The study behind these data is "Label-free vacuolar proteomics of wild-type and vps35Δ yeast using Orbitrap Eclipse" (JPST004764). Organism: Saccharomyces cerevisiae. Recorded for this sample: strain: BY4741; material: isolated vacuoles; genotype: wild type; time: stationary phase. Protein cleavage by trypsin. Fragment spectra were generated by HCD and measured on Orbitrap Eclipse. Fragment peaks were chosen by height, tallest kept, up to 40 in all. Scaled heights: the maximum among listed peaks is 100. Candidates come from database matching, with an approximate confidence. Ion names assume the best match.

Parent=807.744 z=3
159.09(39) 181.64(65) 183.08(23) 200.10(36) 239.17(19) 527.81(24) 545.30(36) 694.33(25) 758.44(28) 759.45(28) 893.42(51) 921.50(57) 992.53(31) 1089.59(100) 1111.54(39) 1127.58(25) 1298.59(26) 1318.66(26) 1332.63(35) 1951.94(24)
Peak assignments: 159.09 = imm(W); 183.08 = b2-NH3; 200.10 = b2; 545.30 = y9^2; 893.42 = b7; 921.50 = y7; 992.53 = y8; 1089.59 = y9; 1318.66 = y11; 1332.63 = b11
Rank 1: AQWIEHQPLNDPAYIQLQEK
How sure: 0.90
Formula: C110H165N29O33 | Bonds covered: 6 of 19 | Protein: Phosphatidylinositol transfer protein CSR1 (CSR1, Q06705) | Protein positions: 356-375 | Organism: Saccharomyces cerevisiae | Peptide ends: one end was not made by the enzyme | Residues whose order the peaks leave open: A1-Q2, W3-Q7, P8-L9, N10-D11, Y14-K20